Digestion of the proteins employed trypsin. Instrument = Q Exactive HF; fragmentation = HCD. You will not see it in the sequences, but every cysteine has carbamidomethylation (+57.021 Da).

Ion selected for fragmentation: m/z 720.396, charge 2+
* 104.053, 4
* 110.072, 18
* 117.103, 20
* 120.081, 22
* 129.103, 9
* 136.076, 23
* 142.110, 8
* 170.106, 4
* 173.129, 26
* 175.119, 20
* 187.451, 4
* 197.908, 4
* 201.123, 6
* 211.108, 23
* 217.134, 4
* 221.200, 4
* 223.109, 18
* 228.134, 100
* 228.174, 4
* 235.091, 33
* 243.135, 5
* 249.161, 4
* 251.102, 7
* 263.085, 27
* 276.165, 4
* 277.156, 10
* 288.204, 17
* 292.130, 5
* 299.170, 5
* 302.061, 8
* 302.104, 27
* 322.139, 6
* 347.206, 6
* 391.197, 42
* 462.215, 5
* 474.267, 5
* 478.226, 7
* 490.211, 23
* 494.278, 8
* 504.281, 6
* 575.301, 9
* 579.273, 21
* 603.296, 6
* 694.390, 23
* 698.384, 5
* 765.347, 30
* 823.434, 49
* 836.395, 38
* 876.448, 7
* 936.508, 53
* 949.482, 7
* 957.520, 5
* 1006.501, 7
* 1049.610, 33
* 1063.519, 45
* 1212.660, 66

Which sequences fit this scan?
VQYLIESLFATR, probability 99%

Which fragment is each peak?
120.081 (Imm-F), 136.076 (Imm-Y), 173.129 (internal SL-CO), 175.119 (y1), 201.123 (internal SL), 211.108 (b2-NH3), 228.134 (b2), 243.135 (internal IE), 249.161 (internal YL-CO), 276.165 (y2), 277.156 (internal YL), 292.130 (internal QY), 347.206 (y3), 391.197 (b3), 494.278 (y4), 504.281 (b4), 694.390 (y6), 823.434 (y7), 936.508 (y8), 1049.610 (y9), 1212.660 (y10)

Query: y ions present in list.
y1, y2, y3, y4, y6, y7, y8, y9 and y10.

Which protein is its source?
At1g80930/F23A5_23 (At1g80930, Q9SAG7), residues 532 to 543; number of other genes with the same peptide: 2.

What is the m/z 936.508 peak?
The signal at m/z 936.508 corresponds to y8, namely the last 8 residues (IESLFATR), charge 1+.